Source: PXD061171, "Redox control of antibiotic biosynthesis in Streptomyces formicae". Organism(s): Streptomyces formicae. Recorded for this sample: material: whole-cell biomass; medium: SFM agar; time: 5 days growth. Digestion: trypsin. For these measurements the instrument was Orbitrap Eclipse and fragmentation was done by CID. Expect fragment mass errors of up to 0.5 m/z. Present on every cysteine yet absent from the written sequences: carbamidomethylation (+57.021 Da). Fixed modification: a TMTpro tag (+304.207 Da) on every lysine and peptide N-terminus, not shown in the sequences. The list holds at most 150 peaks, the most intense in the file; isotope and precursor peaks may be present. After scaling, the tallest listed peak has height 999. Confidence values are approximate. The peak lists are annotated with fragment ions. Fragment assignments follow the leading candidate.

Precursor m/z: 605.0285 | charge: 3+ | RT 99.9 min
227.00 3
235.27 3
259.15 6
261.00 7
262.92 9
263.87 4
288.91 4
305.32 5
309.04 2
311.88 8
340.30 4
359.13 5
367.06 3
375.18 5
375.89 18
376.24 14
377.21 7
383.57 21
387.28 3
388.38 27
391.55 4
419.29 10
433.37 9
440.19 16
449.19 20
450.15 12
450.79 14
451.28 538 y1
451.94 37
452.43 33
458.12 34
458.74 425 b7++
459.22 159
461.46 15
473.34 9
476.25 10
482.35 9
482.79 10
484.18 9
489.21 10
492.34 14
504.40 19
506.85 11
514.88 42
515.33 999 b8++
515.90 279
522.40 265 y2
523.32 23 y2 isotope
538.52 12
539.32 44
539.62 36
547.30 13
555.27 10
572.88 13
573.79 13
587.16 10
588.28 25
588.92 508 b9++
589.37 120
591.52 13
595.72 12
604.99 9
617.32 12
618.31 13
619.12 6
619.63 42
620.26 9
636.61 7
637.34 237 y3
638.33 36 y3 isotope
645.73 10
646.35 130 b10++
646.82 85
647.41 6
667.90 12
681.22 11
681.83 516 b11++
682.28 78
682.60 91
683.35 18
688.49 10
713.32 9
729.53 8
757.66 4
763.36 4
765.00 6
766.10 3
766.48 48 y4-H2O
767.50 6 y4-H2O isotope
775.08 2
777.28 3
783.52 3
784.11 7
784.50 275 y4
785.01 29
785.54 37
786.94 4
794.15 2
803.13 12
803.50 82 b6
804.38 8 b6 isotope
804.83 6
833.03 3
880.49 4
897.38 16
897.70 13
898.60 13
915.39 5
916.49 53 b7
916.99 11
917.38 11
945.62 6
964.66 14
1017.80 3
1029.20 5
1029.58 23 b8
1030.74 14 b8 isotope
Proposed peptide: AAAVADLLFDAK
Certainty: near certain, 99%
Modified residues: only the fixed ones
Error: -0.3 ppm
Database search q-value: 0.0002
Source protein: Uridine phosphorylase (KY5_1474, A0A291Q4F9)
Position in protein: 31-42
Taxon: Streptomyces formicae